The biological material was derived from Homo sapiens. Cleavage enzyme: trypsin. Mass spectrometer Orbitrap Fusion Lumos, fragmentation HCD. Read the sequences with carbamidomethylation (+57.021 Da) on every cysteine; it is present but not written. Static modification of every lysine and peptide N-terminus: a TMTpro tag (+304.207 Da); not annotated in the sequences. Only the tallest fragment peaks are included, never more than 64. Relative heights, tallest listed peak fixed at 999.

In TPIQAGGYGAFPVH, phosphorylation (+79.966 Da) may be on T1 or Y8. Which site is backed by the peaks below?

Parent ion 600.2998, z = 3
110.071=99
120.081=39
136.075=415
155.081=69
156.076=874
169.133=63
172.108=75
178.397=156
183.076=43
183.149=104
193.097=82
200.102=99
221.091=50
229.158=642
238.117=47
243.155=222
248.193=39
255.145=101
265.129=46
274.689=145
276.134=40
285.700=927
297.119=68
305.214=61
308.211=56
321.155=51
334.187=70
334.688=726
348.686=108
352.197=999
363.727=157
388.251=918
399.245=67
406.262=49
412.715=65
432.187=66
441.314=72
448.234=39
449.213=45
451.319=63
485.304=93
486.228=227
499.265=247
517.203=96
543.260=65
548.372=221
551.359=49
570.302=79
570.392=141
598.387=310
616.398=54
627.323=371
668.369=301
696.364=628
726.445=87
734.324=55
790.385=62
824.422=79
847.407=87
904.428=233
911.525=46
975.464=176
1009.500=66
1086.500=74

Supporting ion data: b1 at 486.228, b3 at 696.364 and y9 at 904.428. Fit: T1, not Y8. The site of modification is T1; the peptide is T(ph)PIQAGGYGAFPVH.

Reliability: 0.99
Peak annotations:
* 110.071 = imm. H
* 120.081 = imm. F
* 136.075 = imm. Y
* 156.076 = y1
* 172.108 = int(QA-CO)
* 193.097 = int(GY-CO)
* 200.102 = int(QA)
* 221.091 = int(GY)
* 255.145 = y2
* 276.134 = int(GAF)
* 305.214 = whole tag
* 334.187 = y3-H2O
* 352.197 = y3
* 485.304 = b2-H3PO4
* 486.228 = b1
* 499.265 = y4
* 570.302 = y5
* 598.387 = b3-H3PO4
* 627.323 = y6
* 668.369 = a3
* 696.364 = b3
* 726.445 = b4-H3PO4
* 790.385 = y7
* 824.422 = b4
* 847.407 = y8
* 904.428 = y9
* 911.525 = b7-H3PO4
* 975.464 = y10
* 1009.500 = b7
* 1086.500 = y11-NH3